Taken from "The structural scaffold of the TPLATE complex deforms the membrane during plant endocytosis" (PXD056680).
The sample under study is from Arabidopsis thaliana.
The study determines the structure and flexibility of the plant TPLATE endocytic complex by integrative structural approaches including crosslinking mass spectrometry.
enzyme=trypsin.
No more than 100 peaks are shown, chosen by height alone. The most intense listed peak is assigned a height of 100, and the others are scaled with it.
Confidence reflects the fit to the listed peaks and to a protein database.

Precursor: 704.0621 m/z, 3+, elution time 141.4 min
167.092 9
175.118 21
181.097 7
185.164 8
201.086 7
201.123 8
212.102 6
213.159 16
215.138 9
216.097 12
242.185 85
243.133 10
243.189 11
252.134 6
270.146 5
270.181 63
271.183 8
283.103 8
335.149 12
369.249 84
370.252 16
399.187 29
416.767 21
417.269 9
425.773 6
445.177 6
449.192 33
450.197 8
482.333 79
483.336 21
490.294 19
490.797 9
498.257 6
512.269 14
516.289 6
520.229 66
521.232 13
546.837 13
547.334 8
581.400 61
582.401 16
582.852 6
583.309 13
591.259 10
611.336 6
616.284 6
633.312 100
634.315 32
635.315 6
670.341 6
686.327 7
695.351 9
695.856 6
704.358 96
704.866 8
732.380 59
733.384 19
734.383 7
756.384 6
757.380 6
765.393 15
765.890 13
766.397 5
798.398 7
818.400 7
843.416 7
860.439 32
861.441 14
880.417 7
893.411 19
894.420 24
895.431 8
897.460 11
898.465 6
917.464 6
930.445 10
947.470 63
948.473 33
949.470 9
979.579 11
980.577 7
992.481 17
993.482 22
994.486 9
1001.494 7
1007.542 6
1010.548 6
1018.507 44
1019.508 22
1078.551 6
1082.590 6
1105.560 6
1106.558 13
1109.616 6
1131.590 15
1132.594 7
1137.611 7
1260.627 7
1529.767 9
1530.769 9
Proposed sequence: [Carbamidomethyl]-VIVLVPTAELASQVLANC[Carbamidomethyl]R (prob. 0.65)
Observed mass: 2109.164 Da
Explained peaks:
mz,ion
175.12,y1
185.16,int. IV-CO
201.09,int. AE
213.16,int. IV
215.14,int. EL-CO
216.10,int. SQ
242.19,a2
243.13,int. EL
243.19,a2 isotope
252.13,int. PTA-H2O
270.15,int. PTA
270.18,b2
271.18,b2 isotope
335.15,y2
369.25,b3
370.25,b3 isotope
399.19,int. PTAE
449.19,y3
450.20,y3 isotope
482.33,b4
483.34,b4 isotope
512.27,int. PTAEL
520.23,y4
521.23,y4 isotope
581.40,b5
582.40,b5 isotope
583.31,int. PTAELA
616.28,y5-NH3
633.31,y5
634.32,y5 isotope
635.32,y5 2nd isotope
732.38,y6
733.38,y6 isotope
734.38,y6 2nd isotope
756.38,y14-H2O^2
765.39,y14^2
765.89,y14^2 isotope
766.40,y14^2 2nd isotope
843.42,y7-NH3
860.44,y7
861.44,y7 isotope
930.45,y8-NH3
947.47,y8
948.47,y8 isotope
949.47,y8 2nd isotope
979.58,b9
980.58,b9 isotope
1018.51,y9
1019.51,y9 isotope
1131.59,y10
1132.59,y10 isotope
1260.63,y11
1529.77,y14
1530.77,y14 isotope